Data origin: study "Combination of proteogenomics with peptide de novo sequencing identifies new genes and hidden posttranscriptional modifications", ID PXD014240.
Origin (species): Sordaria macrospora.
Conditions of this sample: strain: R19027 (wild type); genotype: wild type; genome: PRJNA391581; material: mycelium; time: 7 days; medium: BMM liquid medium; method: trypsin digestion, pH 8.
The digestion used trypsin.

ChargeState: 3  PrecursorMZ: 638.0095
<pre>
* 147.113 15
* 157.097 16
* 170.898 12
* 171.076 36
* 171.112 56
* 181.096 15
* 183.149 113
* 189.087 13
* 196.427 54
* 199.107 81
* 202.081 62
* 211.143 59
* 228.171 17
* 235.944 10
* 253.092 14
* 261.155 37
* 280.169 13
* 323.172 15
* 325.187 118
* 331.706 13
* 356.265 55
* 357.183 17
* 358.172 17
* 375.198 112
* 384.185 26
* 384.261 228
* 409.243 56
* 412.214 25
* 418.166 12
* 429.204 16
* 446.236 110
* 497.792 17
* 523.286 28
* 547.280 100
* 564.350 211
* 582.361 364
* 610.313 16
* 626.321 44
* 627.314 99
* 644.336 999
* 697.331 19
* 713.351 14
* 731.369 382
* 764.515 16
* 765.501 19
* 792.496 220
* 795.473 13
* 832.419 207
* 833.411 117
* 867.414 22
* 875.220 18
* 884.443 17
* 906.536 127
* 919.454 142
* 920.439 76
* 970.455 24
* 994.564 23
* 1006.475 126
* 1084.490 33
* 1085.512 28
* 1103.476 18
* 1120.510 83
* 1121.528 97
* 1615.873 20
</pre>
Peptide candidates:
1. KVGVPTPINSSTSPTANGGK: confident, 99%
Mods: none; Calculated monoisotopic mass: 1911.0062 Da; Precursor error: +0.3 ppm; Protein's organism: Sordaria macrospora; Observed mass: 1911.007 Da; Order not fixed by the main ion series: K1-V2, G3-V4, P5-T6, P7-I8
Marked peaks:
147.113 y1
261.155 y3
375.198 y4
446.236 y5
547.280 y6
644.336 y7
731.369 y8
832.419 y9
919.454 y10
1006.475 y11
1120.510 y12
228.171 b2
384.261 b4
582.361 b6
792.496 b8
906.536 b9
358.172 y4-NH3
429.204 y5-NH3
626.321 y7-H2O
627.314 y7-NH3
713.351 y8-H2O
357.183 y8-H2O²⁺
211.143 b2-NH3
564.350 b6-H2O
356.265 a4
157.097 internal-VG
171.076 internal-ST-H2O
171.112 internal-PT-CO
181.096 internal-PT-H2O
189.087 internal-ST
199.107 internal-PT
202.081 internal-NS
325.187 internal-PIN
384.185 internal-PTAN
409.243 internal-PTPI
523.286 internal-PTPIN